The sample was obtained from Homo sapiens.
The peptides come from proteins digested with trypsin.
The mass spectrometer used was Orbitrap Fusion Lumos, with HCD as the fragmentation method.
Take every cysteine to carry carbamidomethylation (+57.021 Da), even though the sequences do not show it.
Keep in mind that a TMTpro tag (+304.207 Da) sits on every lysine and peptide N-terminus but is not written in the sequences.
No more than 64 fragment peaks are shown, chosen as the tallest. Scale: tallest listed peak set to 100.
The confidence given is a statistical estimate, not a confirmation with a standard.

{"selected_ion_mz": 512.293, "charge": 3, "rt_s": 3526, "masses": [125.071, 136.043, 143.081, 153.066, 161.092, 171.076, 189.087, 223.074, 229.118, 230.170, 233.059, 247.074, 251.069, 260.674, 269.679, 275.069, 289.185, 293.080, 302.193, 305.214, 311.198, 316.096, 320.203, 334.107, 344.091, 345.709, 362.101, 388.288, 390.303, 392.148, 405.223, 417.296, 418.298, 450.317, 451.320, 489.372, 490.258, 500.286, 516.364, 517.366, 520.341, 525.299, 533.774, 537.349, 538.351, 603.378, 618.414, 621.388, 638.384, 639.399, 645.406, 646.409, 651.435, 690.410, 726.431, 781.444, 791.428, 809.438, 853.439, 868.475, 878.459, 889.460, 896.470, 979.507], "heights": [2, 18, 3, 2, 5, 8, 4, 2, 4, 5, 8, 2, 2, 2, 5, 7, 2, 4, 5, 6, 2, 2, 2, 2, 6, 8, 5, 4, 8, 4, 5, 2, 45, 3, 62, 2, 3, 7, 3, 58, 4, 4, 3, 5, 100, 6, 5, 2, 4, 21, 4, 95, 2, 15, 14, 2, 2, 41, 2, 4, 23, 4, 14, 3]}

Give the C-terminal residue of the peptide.
K, that is, lysine.

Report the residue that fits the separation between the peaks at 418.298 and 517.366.
The step is 99.068; valine (V) has residue mass 99.068 and matches it.

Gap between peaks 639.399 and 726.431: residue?
Observed 87.032, residue mass 87.032, matched to serine (S).

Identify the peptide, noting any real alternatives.
IVEM(+31.99)STSK (probable, 90%)

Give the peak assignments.
- 161.092: int. ST-CO
- 171.076: int. ST-H2O
- 189.087: int. ST
- 223.074: int. M(+31.99)S-CO
- 229.118: int. VE
- 233.059: int. M(+31.99)S-H2O
- 251.069: int. M(+31.99)S
- 260.674: y2-H2O 2+
- 269.679: y2 2+
- 275.069: int. EM(+31.99)-H2O
- 293.080: int. EM(+31.99)
- 305.214: tag ion
- 311.198: y3-H2O 2+
- 320.203: y3 2+
- 390.303: a1
- 392.148: int. VEM(+31.99)
- 418.298: b1
- 451.320: y1
- 489.372: a2
- 517.366: b2
- 520.341: y2-H2O
- 538.351: y2
- 618.414: a3
- 621.388: y3-H2O
- 639.399: y3
- 646.409: b3
- 726.431: y4
- 781.444: a4
- 791.428: b4-H2O
- 809.438: b4
- 868.475: a5
- 878.459: b5-H2O
- 889.460: y5
- 896.470: b5
- 979.507: b6-H2O